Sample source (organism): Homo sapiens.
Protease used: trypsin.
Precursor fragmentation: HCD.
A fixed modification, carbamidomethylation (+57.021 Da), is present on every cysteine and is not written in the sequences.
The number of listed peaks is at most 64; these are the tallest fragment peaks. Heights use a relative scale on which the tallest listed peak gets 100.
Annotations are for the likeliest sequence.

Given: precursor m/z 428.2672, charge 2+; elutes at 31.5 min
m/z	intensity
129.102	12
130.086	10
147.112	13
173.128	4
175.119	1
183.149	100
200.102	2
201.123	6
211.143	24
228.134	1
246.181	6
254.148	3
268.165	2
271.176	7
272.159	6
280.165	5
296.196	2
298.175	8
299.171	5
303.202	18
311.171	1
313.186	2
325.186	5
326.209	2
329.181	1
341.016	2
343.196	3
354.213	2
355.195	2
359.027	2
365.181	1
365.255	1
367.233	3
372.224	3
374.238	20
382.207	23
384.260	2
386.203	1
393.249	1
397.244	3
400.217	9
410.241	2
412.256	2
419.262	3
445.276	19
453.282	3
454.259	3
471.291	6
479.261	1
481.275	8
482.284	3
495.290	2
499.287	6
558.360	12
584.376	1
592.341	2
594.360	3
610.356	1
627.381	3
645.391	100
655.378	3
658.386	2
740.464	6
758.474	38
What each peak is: 147.112 [y1], 246.181 [y2], 303.202 [y3], 374.238 [y4], 445.276 [y5], 558.360 [y6], 645.391 [y7], 758.474 [y8], 211.143 [b2], 298.175 [b3], 610.356 [b7], 129.102 [y1-18], 130.086 [y1-17], 627.381 [y7-18], 740.464 [y8-18], 280.165 [b3-18], 393.249 [b4-18], 592.341 [b7-18], 183.149 [a2], 419.262 [p-18(2+)], 173.128 [int. LS-28], 200.102 [int. AAG], 201.123 [int. LS], 228.134 [int. AGV], 254.148 [int. SLA-18], 272.159 [int. SLA], 299.171 [int. AAGV], 313.186 [int. LAAG], 343.196 [int. SLAA]
Putative IDs:
1. PLSLAAGVK [0.99]
Modified residues: none
Chemical formula: C39H70N10O11
Calculated monoisotopic mass: 854.5226 Da
Precursor error: -3.2 ppm
Matched intensity: 78%
Backbone bonds with an ion: 8 of 8
Observed mass: 854.520 Da